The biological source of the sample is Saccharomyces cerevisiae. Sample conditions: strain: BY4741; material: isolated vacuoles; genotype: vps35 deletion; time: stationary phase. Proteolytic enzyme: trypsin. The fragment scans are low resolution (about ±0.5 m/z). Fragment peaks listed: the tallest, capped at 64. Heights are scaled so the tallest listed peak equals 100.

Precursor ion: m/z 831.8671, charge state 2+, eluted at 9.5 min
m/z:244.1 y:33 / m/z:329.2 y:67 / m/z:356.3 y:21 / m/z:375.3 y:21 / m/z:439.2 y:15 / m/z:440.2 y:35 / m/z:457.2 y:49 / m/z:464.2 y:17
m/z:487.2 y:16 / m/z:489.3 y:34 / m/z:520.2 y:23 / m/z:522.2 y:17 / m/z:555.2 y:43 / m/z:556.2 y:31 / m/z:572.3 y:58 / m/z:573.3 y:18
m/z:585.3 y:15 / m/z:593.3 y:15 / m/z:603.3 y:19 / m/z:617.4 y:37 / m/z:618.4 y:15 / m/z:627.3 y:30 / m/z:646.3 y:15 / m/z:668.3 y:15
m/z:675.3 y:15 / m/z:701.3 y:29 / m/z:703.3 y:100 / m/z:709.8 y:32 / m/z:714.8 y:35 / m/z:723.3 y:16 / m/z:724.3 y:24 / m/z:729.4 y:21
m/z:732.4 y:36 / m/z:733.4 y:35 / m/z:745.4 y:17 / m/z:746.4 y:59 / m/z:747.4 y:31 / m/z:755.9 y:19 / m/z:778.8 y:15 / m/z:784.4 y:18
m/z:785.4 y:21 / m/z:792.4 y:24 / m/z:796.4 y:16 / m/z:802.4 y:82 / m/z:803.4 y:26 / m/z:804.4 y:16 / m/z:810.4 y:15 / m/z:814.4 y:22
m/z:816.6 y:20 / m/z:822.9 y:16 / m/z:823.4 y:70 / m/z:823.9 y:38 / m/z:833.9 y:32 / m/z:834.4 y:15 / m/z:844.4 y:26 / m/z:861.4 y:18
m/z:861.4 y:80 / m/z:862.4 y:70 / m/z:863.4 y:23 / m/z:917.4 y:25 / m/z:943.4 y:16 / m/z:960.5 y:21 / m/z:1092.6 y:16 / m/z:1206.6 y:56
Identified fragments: 703.3 (b6); 802.4 (b7); 861.4 (y7); 329.2 (b3); 746.4 (y6); 572.3 (b5); 1206.6 (y10); 457.2 (b4); 555.2 (b5-NH3); 617.4 (y5); 732.4 (y12 2+); 440.2 (b4-NH3); 489.3 (y4); 747.4 (y6 iso1); 803.4 (b7 iso1); 844.4 (y7-NH3); 917.4 (b8); 375.3 (y3); 960.5 (y8); 729.4 (y6-NH3); 785.4 (b7-NH3); 784.4 (b7-H2O); 573.3 (b5 iso1); 796.4 (y13 2+); 822.9 (precursor-H2O 2+); 675.3 (a6); 439.2 (b4-H2O); 618.4 (y5 iso1)
Peptide call: AQEQDMVDEQNEVK, probability 0.99
Mods: none
Share of listed intensity explained: 54%
Bond coverage: 11 of 13
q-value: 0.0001
Protein: Ino eighty subunit 1 (IES1, P43579)
Position in protein: 349-362
Precursor neutral mass: 1661.720 Da
Residues the ladder does not order: E12-K14